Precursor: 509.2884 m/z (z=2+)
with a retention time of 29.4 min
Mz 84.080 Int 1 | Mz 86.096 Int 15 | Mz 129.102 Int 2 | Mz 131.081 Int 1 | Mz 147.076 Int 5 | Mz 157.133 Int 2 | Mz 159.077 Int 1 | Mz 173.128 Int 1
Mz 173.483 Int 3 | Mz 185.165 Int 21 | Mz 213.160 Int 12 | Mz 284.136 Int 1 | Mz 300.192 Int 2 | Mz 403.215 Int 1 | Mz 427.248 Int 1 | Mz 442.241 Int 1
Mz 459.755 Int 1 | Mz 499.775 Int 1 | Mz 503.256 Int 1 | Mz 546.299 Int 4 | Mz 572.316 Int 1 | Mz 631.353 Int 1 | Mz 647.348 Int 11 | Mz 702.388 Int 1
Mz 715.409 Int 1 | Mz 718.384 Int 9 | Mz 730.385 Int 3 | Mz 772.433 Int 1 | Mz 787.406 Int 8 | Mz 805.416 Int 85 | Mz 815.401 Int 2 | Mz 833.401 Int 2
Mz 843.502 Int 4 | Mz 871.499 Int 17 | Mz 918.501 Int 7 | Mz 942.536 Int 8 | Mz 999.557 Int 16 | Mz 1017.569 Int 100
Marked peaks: y2 (147.076) | y6 (546.299) | y7 (647.348) | y8 (718.384) | y9 (805.416) | y9²⁺ (403.215) | y10 (918.501) | y10²⁺ (459.755) | b2 (213.160) | b3 (300.192) | b7 (715.409) | b8 (772.433) | b9 (871.499) | b10 (942.536) | y5-NH3 (442.241) | y9-H2O (787.406) | b9-H2O²⁺ (427.248) | a2 (185.165) | a9 (843.502) | parent (1017.569) | internal SA-CO (131.081) | internal SA (159.077) | L/I immonium (86.096)
What it could be:
  VLSATSRGVAG: near certain
Mods: none; Formula: C42H76N14O15; Intensity explained: 89%; Backbone bonds with an ion: 9 of 10; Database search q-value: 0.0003; Observed mass: 1016.562 Da

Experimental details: Sample organism: Homo sapiens. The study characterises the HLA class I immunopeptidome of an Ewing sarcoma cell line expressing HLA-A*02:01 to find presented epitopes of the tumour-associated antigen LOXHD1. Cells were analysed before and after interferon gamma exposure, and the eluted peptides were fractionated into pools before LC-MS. The sample: run type: fraction series; strain: SK-N-MC expressing HLA-A*02:01; material: cells; health: Ewing sarcoma; treatment: untreated; extract: HLA class I peptides (bb7.2 immunoprecipitation); fraction: 10. No protease was used to prepare these peptides. Run on Orbitrap Fusion.